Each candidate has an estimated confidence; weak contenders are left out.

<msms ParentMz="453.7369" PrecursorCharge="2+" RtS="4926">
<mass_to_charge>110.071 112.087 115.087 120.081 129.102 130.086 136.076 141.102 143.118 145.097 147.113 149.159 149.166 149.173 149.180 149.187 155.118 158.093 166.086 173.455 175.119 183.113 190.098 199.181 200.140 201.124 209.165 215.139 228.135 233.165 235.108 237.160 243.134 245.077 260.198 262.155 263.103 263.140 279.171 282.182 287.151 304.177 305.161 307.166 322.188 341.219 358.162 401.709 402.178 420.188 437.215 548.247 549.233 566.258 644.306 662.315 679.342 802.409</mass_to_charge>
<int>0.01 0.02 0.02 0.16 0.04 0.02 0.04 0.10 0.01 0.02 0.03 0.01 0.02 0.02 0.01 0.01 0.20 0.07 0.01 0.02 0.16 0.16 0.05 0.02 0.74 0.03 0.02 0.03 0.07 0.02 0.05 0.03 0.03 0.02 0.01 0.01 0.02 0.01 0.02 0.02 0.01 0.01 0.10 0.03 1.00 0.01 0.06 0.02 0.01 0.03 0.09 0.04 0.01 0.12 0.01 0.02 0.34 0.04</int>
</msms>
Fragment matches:
175.12: y1
322.19: y2
437.22: y3
566.26: y4
679.34: y5
228.14: b2
341.22: b3
158.09: y1-NH3
304.18: y2-H2O
305.16: y2-NH3
420.19: y3-NH3
548.25: y4-H2O
549.23: y4-NH3
662.32: y5-NH3
200.14: a2
215.14: internal LE-CO
235.11: internal DF-CO
243.13: internal LE
245.08: internal ED
263.10: internal DF
358.16: internal LED
112.09: imm(R-NH3)
120.08: imm(F)
Suggested sequence: NILEDFR
How sure: 0.99
Mods: none
Theoretical neutral mass: 905.4607 Da
Precursor mass error: -1.6 ppm
Explained intensity: 74%
Bonds covered: 5 of 6
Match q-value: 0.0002
Species: Fusobacterium nucleatum
Order not shown by the fragments: N1-I2

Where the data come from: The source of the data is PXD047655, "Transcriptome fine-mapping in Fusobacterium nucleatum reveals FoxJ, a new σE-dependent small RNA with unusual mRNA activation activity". Species of origin: Fusobacterium nucleatum subsp. nucleatum ATCC 23726. The sample: strain: ATCC 23726; material: cells; genome: NZ_CP028109.1. Digestion protease: trypsin. Peptides were fragmented with HCD and the spectra were recorded on Orbitrap Fusion.